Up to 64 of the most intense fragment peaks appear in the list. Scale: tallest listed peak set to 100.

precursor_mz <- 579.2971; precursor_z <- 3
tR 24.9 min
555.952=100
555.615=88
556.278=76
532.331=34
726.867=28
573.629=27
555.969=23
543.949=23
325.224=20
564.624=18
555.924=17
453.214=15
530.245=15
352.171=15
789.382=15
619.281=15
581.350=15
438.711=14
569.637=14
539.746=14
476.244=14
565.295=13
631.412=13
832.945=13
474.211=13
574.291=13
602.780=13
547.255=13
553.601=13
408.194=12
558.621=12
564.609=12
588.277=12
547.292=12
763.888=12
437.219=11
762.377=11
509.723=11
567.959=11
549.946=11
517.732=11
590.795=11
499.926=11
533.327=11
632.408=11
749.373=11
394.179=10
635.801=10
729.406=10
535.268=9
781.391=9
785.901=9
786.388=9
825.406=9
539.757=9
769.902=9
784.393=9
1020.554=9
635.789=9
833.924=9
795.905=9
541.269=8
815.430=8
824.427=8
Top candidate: APAILDPTSNSVLFPR, carrying a calcium ion in place of two protons (+37.947 Da) at an undetermined site 0.40
Peak labels:
* 532.331 = y4
* 1020.554 = y9
* 635.789 = y11²⁺
* 784.393 = y14²⁺
* 555.615 = y15³⁺
* 619.281 = b6
* 815.430 = y7-NH3
* 824.427 = y15-NH3²⁺
* 573.629 = parent-NH3³⁺
* 555.952 = y15³⁺ iso1

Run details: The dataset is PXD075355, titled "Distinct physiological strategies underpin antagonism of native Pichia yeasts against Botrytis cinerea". Species listed for the study: Pichia kudriavzevii and Pichia kluyveri. Recorded for this sample: material: cells from culture; treatment: mono-culture. The protease used was trypsin. Acquisition instrument: timsTOF Pro.